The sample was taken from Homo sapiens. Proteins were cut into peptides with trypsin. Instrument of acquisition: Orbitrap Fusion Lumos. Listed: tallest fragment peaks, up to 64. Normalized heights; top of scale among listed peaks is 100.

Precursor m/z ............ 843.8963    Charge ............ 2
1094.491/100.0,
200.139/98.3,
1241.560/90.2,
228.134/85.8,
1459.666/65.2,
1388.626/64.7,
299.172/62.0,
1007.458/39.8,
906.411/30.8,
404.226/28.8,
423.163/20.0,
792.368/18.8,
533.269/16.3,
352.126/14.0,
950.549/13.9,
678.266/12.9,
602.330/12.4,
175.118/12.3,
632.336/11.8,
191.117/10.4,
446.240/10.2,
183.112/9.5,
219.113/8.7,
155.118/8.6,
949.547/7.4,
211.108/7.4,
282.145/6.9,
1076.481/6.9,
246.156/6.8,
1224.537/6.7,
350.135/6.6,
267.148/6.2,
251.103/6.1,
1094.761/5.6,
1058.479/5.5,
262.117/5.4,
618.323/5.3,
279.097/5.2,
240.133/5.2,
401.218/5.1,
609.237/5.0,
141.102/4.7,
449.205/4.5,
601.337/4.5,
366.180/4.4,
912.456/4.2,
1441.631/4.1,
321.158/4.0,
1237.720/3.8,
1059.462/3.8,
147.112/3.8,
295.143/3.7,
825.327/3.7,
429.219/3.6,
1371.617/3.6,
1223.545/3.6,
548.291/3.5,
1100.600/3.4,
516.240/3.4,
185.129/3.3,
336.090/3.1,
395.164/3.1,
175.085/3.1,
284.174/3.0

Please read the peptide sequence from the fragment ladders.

The precursor sits at m/z 843.8963 with charge 2+, so the neutral mass is 1685.778 Da.

y fragments, read from the C-terminus, starting with one water and one proton (19.018):
y1 175.118: +156.100 = R
y2 246.156: +71.038 = A
y4 404.226: +158.070 = a gap that may be A + S, or G + T (this step gives no order)
y5 533.269: +129.043 = E
y6 632.336: +99.067 = V
y7 792.368: +160.032 = C(+57.02)
y8 906.411: +114.043 = N
y9 1007.458: +101.047 = T
y10 1094.491: +87.033 = S
y11 1241.560: +147.069 = F
y12 1388.626: +147.066 = F
y13 1459.666: +71.040 = A
From the final y ion to the whole peptide (MH+): 227.12 = a gap that may be A + R, or L/I + N, or Q + V (this step gives no order)

We read the b series from the N-terminus, starting from a proton (1.007):
b2 228.134: +227.127 = a gap that may be A + R, or L/I + N, or Q + V (this step gives no order)
b3 299.172: +71.038 = A
b4 446.240: +147.068 = F
b? 1441.631: +995.391 = unidentified residues
Remaining mass between the last b ion and MH+ - H2O: 227.14 = a gap that may be A + R, or K + V, or L/I + N, or Q + V (this step gives no order)

From these steps alone: [227.127]AFFSTNC(+57.02)VE[158.070]AR.

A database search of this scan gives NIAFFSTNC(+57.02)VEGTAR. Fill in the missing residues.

227.127: NI, 227.127 by calculation
158.070: GT, 158.069 by calculation
Total: 1685.783 Da calculated, 1685.778 Da from the precursor.

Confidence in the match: confident
Peaks accounted for: 175.118 = y1+ | 185.129 = internal IA | 191.117 = internal AF-CO | 200.139 = a2+ | 211.108 = b2-NH3+ | 219.113 = internal AF | 228.134 = b2+ | 246.156 = y2+ | 267.148 = internal FF-CO | 282.145 = b3-NH3+ | 295.143 = internal FF | 299.172 = b3+ | 366.180 = internal AFF | 404.226 = y4+ | 446.240 = b4+ | 516.240 = y5-NH3+ | 533.269 = y5+ | 632.336 = y6+ | 792.368 = y7+ | 906.411 = y8+ | 1007.458 = y9+ | 1076.481 = y10-H2O+ | 1094.491 = y10+ | 1223.545 = y11-H2O+ | 1224.537 = y11-NH3+ | 1241.560 = y11+ | 1388.626 = y12+ | 1441.631 = b13+ | 1459.666 = y13+